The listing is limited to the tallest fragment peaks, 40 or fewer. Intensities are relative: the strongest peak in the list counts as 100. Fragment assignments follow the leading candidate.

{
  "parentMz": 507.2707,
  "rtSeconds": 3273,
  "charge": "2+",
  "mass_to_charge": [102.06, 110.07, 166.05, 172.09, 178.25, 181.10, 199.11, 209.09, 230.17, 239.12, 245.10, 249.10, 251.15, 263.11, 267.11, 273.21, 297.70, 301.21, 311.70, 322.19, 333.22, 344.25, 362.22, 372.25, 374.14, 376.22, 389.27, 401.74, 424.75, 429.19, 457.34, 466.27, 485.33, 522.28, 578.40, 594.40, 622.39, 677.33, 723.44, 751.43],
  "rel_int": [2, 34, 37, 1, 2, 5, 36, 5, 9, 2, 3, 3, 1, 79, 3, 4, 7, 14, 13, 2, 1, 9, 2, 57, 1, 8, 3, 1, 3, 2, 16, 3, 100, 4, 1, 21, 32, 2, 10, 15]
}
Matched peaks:
485.33: b3
263.11: y2
372.25: b2
166.05: y1
199.11: y2-64
110.07: immonium H
622.39: b4
594.40: a4
457.34: a3
751.43: b5
301.21: b1
311.70: b4^2+
723.44: a5
230.17: intact tag
344.25: a2
376.22: b5^2+
273.21: a1
245.10: y2-18
249.10: int. HE-18
267.11: int. HE
424.75: b6^2+
102.06: immonium E
322.19: int. ALH
239.12: int. HE-28
374.14: y3-18
251.15: int. LH
Best hit: [TMT6plex]-AALHEPM[Oxidation]
Chance of being right: 0.99
Modified residues: a TMT 6/10/11-plex tag on the N-terminus and oxidation on M7 | Calculated monoisotopic mass: 1012.5215 Da | Precursor error: +5.3 ppm | Share of listed intensity explained: 93% | Bonds covered: 6 of 6 | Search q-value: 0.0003 | Precursor neutral mass: 1012.527 Da | Peptide ends: one end was not made by the enzyme

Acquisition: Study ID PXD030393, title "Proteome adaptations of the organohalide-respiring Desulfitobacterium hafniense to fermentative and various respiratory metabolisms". Sample species: Desulfitobacterium hafniense DCB-2. The sample: strain: DCB-2; material: cells; extract: OFF-Gel peptide fraction; fraction: 05. For digestion, trypsin was used. Tandem mass spectra were obtained on Orbitrap Fusion Lumos by means of HCD fragmentation.